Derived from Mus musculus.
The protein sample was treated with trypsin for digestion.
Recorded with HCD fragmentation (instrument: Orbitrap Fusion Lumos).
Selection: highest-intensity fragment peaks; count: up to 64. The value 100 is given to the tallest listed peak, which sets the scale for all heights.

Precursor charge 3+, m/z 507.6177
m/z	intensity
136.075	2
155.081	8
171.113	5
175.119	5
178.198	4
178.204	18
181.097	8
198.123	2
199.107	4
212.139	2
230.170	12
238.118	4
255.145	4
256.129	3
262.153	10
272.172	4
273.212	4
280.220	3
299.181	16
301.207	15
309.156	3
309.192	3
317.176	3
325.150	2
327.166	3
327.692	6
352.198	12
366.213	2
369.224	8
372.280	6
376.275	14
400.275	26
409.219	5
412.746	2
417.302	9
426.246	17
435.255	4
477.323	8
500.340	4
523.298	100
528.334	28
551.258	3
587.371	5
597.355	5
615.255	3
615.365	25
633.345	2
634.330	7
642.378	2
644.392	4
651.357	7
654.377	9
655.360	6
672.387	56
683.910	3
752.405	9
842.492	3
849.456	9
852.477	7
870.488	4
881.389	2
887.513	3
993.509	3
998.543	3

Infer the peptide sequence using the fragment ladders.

The precursor at m/z 507.6177, charge 3+, has a neutral mass of 1519.831 Da.

The y ions, taken from the C-terminus, build up from water plus a proton (19.018):
y1 175.119: +156.101 = R
y2 272.172: +97.053 = P
y3 369.224: +97.052 = P
y4 426.246: +57.022 = G
y5 523.298: +97.052 = P
y6 651.357: +128.059 = Q
y7 752.405: +101.048 = T
y8 849.456: +97.051 = P
y10 993.509: +144.053 = a gap, perhaps G + S
From the final y ion to the full peptide (MH+): 527.33 = a gap of unknown composition

The b-ion series, read from the N-terminus, with a start of 1.007 (one proton):
b1 301.207: +300.200 = A with the terminal +229.16
b2 400.275: +99.068 = V
b3 528.334: +128.059 = Q
b4 615.365: +87.031 = S
b5 672.387: +57.022 = G
b7 870.488: +198.101 = a gap, perhaps P + T
b8 998.543: +128.055 = Q

Answer: the peptide is [TMT6plex]-AVQSGPTQPGPPR, with calculated mass 1519.831 Da.

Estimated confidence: 0.99
Fragment annotation: y5 (523.298), b5 (672.387), b3 (528.334), b2 (400.275), b4 (615.365), y4 (426.246), b1 (301.207), cleaved tag (230.170), y3-NH3 (352.198), y5(2+) (262.153), y8 (849.456), b5-H2O (654.377), y7 (752.405), int. GP (155.081), y3 (369.224), int. PT-H2O (181.097), y6-NH3 (634.330), y6 (651.357), b7-H2O (852.477), a2 (372.280), b5-NH3 (655.360), int. PT-CO (171.113), a4 (587.371), b4-H2O (597.355), y4-NH3 (409.219), y1 (175.119), a1 (273.212), a3 (500.340), y2 (272.172), b7 (870.488), int. GPT-H2O (238.118), y2-NH3 (255.145), int. PT (199.107), a5 (644.392), b8 (998.543), int. PTQ (327.166), int. PTQ-H2O (309.156), a7 (842.492), y10 (993.509), int. GPT (256.129)